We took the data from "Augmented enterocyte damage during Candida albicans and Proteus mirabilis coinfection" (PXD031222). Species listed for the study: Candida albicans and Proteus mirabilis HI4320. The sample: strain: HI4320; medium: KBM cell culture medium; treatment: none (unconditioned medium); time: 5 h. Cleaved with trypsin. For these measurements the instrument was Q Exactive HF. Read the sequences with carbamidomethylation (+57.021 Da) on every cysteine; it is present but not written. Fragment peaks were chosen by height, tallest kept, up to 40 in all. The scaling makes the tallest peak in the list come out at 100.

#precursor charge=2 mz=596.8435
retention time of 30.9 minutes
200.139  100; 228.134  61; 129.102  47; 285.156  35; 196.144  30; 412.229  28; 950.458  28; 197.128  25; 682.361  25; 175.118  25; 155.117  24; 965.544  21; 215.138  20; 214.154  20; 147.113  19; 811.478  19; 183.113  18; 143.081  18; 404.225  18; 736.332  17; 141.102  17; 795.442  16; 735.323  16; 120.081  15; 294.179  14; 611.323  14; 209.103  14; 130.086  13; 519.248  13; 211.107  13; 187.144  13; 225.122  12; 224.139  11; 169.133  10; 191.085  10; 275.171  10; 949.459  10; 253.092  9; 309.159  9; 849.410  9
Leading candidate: NIGLLAAQHAGK
Conf.: near certain, 99%
Alternative assignments: none found
Mass error: +0.0 ppm; Bond coverage: 8 of 11; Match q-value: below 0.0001; Taxon: Proteus mirabilis; Measured neutral mass: 1191.672 Da; Stretches of unproven order: N1-I2, A7-Q8, A10-G11
Peak identities:
y1-H2O: 129.10
y1-NH3: 130.09
internal AA: 143.08
y1: 147.11
a2: 200.14
internal HA: 209.10
b2-NH3: 211.11
b2: 228.13
y3: 275.17
b3: 285.16
y4: 412.23
y6: 611.32
y7: 682.36
y8: 795.44
y10: 965.54
Likely interfering peptide: QLTLTDDTQR, charge 2, m/z 595.80; its peaks: y1 175.12, y3 404.23, y4 519.25, y6 735.32, y8 949.46